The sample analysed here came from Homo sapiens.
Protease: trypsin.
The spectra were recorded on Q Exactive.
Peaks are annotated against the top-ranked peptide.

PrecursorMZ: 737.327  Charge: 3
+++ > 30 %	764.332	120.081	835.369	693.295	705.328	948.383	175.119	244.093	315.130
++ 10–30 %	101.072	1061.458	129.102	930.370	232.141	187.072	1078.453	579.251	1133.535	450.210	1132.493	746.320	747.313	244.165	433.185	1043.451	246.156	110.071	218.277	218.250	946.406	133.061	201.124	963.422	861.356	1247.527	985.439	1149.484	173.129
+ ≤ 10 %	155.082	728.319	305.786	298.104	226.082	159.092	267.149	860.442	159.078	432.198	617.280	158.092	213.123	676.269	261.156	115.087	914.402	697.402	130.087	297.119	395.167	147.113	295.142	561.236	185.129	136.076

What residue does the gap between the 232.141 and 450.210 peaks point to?
The spacing of 218.069 matches tryptophan (W) with dioxidation, whose residue mass is 218.069.

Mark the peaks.
ion	m/z
y1+ +R	175.119
y2+ +G	232.141
y3+ +W[+31.9898]	450.210
y4+ +E	579.251
y5+ +N	693.295
y6+ +A	764.332
y7+ +A	835.369
y8+ +Q	963.422
y9+ +D	1078.453
y10+ +A	1149.484
b2+ +FF	295.142
b6+	617.280
b7+ +E	746.320
b8+ +D	861.356
b9+ +S	948.383
b10+ +L	1061.458
b11+ +A	1132.493
b12+ +D	1247.527
y1-NH3+	158.092
y3-H2O+	432.198
y3-NH3+	433.185
y4-H2O+	561.236
y5-NH3+	676.269
y6-NH3+	747.313
y8-NH3+	946.406
b7-H2O+	728.319
b9-H2O+	930.370
b10-H2O+	1043.451
a2+	267.149
int AD-CO	159.078
int SL-CO	173.129
int LA	185.129
int AD	187.072
int SL	201.124
int DQ	244.093
int ADQ	315.130
int HGAE	395.167
immonium Q	101.072
immonium H	110.071
immonium F	120.081
immonium W	159.092

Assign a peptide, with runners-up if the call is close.
FFGHGAEDSLADQAANEW[+31.9898]GR (confidence 0.90)